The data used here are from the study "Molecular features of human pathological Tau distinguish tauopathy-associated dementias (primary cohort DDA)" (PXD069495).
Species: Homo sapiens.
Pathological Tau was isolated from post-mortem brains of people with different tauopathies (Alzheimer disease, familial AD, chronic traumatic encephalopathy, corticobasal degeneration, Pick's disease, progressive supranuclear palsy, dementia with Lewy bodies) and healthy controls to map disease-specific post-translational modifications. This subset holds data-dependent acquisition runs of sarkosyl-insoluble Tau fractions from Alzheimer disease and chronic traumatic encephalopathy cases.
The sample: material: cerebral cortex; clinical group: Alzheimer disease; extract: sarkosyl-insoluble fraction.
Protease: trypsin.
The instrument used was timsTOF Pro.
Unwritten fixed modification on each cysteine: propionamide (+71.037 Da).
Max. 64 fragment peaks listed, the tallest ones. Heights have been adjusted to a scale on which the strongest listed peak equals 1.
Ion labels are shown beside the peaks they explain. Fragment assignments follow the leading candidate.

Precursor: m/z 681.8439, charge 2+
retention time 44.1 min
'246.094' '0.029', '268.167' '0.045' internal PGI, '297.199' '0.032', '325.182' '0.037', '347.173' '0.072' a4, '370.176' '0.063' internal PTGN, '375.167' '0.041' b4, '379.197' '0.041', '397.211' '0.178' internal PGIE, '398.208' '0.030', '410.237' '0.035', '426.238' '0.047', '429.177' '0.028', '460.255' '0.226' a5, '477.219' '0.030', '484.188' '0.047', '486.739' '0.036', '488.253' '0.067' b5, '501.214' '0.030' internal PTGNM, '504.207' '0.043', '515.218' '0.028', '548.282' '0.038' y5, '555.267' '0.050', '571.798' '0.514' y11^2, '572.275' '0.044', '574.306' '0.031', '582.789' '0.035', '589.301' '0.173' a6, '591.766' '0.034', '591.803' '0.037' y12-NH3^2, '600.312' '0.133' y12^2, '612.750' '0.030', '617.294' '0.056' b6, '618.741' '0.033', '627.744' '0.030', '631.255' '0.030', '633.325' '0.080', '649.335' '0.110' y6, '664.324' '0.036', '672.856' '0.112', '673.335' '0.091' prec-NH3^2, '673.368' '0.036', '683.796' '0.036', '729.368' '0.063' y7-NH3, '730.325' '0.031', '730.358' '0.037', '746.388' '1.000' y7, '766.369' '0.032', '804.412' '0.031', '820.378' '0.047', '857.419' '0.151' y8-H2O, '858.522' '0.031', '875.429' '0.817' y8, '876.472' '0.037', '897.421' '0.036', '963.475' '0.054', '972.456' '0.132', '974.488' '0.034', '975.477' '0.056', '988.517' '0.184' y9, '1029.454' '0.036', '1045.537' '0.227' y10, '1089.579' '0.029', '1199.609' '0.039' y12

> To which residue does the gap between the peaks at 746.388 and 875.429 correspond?
Here the gap is 129.041, a match for glutamate (E) with its residue mass of 129.043.

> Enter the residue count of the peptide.
Residues: 13.

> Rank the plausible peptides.
YGPGIEPTGNMVK 0.99

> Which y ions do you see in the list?
y5, y6, y7, y8, y9, y10, y11 and y12.

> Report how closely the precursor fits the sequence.
theoretical_mz=681.8397; error=+6.1 ppm.

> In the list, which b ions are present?
b4, b5 and b6.

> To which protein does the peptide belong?
Filamin-A (FLNA, P21333), residues 287 to 299.